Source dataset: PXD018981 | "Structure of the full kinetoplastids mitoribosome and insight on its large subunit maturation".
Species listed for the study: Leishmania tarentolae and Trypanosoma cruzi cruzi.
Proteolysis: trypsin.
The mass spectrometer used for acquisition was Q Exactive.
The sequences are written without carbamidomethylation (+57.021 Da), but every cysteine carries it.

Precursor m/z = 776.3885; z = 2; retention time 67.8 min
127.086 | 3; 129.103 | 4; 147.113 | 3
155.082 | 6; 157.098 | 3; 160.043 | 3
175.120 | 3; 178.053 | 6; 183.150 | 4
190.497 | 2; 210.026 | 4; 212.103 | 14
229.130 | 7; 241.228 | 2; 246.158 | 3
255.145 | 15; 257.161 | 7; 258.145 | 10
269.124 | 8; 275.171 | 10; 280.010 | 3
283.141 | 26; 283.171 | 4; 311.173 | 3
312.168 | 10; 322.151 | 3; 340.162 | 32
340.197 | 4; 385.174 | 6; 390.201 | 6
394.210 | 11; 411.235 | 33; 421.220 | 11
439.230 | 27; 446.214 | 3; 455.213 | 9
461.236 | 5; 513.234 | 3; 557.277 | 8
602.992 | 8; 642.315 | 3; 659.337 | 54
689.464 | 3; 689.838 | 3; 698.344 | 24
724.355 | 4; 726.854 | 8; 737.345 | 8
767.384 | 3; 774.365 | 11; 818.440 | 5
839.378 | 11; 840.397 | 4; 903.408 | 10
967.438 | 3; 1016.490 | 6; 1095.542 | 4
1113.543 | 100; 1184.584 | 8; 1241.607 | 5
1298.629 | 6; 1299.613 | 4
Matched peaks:
- 147.113: y(1)+
- 275.171: y(2)+
- 390.201: y(3)+
- 461.236: y(4)+
- 659.337: y(6)+
- 774.365: y(7)+
- 903.408: y(8)+
- 1016.490: y(9)+
- 1113.543: y(10)+
- 557.277: y(10)++
- 1184.584: y(11)+
- 1241.607: y(12)+
- 1298.629: y(13)+
- 698.344: y(14)++
- 726.854: y(15)++
- 157.098: b(2)+
- 311.173: b(4)+
- 439.230: b(6)+
- 257.161: y(2)-H2O+
- 258.145: y(2)-NH3+
- 642.315: y(6)-NH3+
- 1095.542: y(10)-H2O+
- 421.220: b(6)-H2O+
- 129.103: a(2)+
- 411.235: a(6)+
- 767.384: precursor-H2O++
- 127.086: int. GP-CO
- 155.082: int. GP
- 212.103: int. GPG
- 269.124: int. GPGG
- 283.141: int. PGGA
- 385.174: int. DPTA
- 455.213: int. PIED
- 513.234: int. PTADQ
Putative peptide: VGPGGAPIEDPTADQK [0.99]
Mods: none | Chemical formula: C66H106N18O25 | Mass error: +3.1 ppm | Backbone bonds with an ion: 14 of 15 | Observed mass: 1550.762 Da